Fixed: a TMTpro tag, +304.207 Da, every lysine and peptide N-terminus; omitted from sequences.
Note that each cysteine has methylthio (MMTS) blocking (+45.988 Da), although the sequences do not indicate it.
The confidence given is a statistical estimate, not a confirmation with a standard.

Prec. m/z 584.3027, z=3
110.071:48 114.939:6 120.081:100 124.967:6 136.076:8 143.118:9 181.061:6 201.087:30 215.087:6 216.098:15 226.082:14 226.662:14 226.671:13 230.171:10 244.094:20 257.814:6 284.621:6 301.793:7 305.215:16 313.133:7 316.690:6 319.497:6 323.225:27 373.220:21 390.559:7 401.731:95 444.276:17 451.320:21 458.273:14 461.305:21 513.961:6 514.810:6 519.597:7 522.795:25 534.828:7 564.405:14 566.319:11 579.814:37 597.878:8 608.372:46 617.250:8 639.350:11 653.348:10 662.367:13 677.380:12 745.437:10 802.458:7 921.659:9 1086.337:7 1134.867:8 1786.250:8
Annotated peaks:
* 461.305 = b2
* 608.372 = b3
* 745.437 = b4
* 373.220 = b4++
* 802.458 = b5
* 401.731 = b5++
* 458.273 = b6++
* 522.795 = b7++
* 579.814 = b8++
* 653.348 = b9++
* 201.087 = y2-H2O
* 216.098 = internal EN-CO
* 226.082 = internal EN-H2O
* 244.094 = internal EN
* 110.071 = Imm-H
* 120.081 = Imm-F
* 305.215 = whole tag
What it could be:
#1 GVFHGIENFINEA	0.99
Mods: only the fixed ones
Elemental formula: C74[13C]7H120N18[15N]2O23
Calculated monoisotopic mass: 1749.9011 Da
Bond coverage: 8 of 12
Neutral mass: 1749.886 Da
Specificity: one end was not made by the enzyme
Stretches of unproven order: G1-V2, I10-A13

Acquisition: In terms of species, the sample is from Homo sapiens. Sample details: strain: LNCaP; material: nuclear lysate. Proteins were digested with trypsin. Measured on Orbitrap Exploris 480 (HCD).